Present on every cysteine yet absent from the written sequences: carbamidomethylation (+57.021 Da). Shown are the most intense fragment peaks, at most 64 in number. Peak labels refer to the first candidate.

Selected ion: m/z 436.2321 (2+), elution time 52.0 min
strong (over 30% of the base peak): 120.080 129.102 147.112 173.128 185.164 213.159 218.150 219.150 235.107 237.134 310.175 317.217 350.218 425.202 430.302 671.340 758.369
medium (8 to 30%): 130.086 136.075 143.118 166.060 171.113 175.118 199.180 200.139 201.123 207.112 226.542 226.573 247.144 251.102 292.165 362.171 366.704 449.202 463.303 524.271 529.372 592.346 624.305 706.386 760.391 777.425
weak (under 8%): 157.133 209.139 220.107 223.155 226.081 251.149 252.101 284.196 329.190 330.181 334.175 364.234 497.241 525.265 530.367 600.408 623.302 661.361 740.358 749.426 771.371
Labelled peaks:
147.112,y1
310.175,y2
425.202,y3
524.271,y4
671.340,y5
758.369,y6
201.123,b2
129.102,y1-H2O
130.086,y1-NH3
292.165,y2-H2O
740.358,y6-H2O
330.181,b3-H2O
173.128,a2
334.175,internal-SFV
362.171,internal-FVD
449.202,internal-SFVD
120.080,Imm-F
136.075,Imm-Y
Top candidate: ISFVDYK
Assignment confidence: firm
Mods: none; Precursor mass error: +1.1 ppm; Matched intensity: 48%; Cleavages seen: 6 of 6; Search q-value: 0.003; From protein: Alcohol dehydrogenase, class IV (Ferpe_1132, H9UCJ0); Neutral mass: 870.450 Da; Order taken from the database: none
Likely co-fragmented peptide: VHLIENAVLVAK, 3+, precursor 435.93. Ions: y2 218.150, b2 237.134, y3 317.217, b3 350.218, y4 430.302, b4 463.303, y5 529.372, b5 592.346, y6 600.408, b6 706.386, b7 777.425

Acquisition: The sample analysed here came from Fervidobacterium pennivorans DSM 9078. Protease for the digest: trypsin. Instrument for these spectra: Orbitrap Exploris 480.